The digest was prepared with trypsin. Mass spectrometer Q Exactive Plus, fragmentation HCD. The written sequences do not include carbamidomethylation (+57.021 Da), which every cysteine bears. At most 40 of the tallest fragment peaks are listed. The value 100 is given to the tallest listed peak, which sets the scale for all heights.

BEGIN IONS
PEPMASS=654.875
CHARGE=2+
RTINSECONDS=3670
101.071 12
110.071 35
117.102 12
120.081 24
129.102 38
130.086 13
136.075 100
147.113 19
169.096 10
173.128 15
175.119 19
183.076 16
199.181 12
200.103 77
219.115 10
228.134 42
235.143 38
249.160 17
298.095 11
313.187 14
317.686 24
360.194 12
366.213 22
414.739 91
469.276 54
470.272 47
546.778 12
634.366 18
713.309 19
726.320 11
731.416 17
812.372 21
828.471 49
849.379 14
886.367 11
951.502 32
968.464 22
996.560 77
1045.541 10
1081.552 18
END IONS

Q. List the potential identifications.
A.
1) AQLPAPPPPAPPR - very high, 99%

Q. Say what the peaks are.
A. Q immonium at 101.071, y1 at 175.119, b2-NH3 at 183.076, b2 at 200.103, b3 at 313.187, y6++ at 317.686, y7++ at 366.213, y8++ at 414.739, y6 at 634.366, y7 at 731.416, y8 at 828.471, y10 at 996.560

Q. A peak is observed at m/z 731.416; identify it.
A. For m/z 731.416, the assignment is y7: the last 7 residues (PPPAPPR), charge 1+.

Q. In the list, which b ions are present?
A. b2 and b3.